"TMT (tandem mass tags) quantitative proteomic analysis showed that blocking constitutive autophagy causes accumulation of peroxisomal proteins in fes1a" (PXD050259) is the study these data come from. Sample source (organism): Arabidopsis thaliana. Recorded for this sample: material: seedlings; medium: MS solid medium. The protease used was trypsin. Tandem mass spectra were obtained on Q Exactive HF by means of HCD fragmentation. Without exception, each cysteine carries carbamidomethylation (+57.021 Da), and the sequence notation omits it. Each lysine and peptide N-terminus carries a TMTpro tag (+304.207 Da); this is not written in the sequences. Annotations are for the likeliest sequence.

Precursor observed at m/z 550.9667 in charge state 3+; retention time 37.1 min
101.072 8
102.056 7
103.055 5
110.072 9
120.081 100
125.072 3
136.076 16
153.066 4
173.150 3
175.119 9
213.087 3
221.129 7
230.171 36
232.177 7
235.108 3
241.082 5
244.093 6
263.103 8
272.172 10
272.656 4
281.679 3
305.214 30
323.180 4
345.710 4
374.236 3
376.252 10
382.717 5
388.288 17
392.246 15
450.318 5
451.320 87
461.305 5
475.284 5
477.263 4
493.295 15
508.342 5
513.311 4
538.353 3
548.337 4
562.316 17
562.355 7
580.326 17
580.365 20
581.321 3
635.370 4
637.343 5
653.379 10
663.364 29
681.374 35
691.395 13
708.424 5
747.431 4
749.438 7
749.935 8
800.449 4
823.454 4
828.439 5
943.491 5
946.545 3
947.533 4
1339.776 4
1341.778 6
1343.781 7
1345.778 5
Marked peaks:
ion	m/z
y1 +K	451.320
y2 +E	580.365
y3 +Q	708.424
y4 +D	823.454
b1 +S	392.246
b2 +T	493.295
b3 +S	580.326
b4 +T	681.374
b5 +F	828.439
y2-H2O	562.355
y2-H2O²⁺	281.679
y3-NH3	691.395
y3-H2O²⁺	345.710
b2-H2O	475.284
b3-H2O	562.316
b4-H2O	663.364
a4	653.379
a5	800.449
int FD-CO	235.108
int DQ	244.093
int FD	263.103
Q immonium	101.072
E immonium	102.056
F immonium	120.081
intact tag	305.214
Call: STSTFDQEK
Confidence: 99%
Theoretical neutral mass: 1649.8758 Da; Mass error: +1.5 ppm; Bond coverage: 8 of 8; From protein: Chaperonin CPN60-like 2, mitochondrial (At3g13860, Q93ZM7); Precursor neutral mass: 1649.878 Da